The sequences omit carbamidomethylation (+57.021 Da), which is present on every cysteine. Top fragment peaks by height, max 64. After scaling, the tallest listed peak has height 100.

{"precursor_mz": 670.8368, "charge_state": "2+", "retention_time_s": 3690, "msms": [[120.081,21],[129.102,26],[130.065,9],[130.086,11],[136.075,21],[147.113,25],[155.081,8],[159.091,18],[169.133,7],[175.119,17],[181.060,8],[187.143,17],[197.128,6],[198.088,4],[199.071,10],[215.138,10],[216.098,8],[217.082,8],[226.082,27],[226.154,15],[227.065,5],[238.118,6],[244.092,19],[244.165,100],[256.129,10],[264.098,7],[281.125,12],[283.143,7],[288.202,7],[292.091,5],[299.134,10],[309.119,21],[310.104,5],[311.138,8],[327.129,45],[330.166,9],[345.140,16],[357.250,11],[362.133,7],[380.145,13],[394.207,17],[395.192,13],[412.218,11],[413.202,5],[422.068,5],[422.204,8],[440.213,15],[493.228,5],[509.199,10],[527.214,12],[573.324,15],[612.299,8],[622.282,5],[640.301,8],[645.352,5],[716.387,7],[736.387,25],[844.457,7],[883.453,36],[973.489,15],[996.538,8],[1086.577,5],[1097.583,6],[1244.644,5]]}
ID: ENTLFYSEIPK [99%]
Molecular formula: C62H93N13O20
Calculated mass: 1339.6660 Da
Precursor mass error: -5.2 ppm
Matched intensity: 66%
Cleavages seen: 8 of 10
Species: Mus musculus
Neutral mass: 1339.659 Da
Stretches of unproven order: E1-N2, S7-E8
Peaks accounted for: [(244.17, "y2"), (327.13, "b3-H2O"), (883.45, "y7"), (226.08, "b2-H2O"), (129.10, "y1-H2O"), (736.39, "y6"), (147.11, "y1"), (136.08, "imm Y"), (120.08, "imm F"), (244.09, "b2"), (187.14, "TL-CO internal"), (345.14, "b3"), (573.32, "y5"), (440.21, "b4-H2O"), (226.15, "y2-H2O"), (380.15, "YSE internal"), (527.21, "FYSE internal"), (357.25, "y3"), (130.09, "y1-NH3"), (199.07, "SE-H2O internal"), (215.14, "TL internal"), (330.17, "SEI internal"), (311.14, "FY internal"), (996.54, "y8"), (216.10, "a2"), (217.08, "SE internal"), (362.13, "YSE-H2O internal"), (283.14, "FY-CO internal"), (1097.58, "y9"), (197.13, "TL-H2O internal"), (493.23, "YSEI internal"), (227.07, "b2-NH3")]

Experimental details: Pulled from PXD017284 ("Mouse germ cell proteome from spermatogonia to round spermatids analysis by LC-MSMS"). Organism: Mus musculus. Conditions of this sample: material: male germ cells; time: round spermatids; fraction: fraction 1. The protease used was trypsin. Fragment spectra were generated by HCD and measured on Q Exactive HF.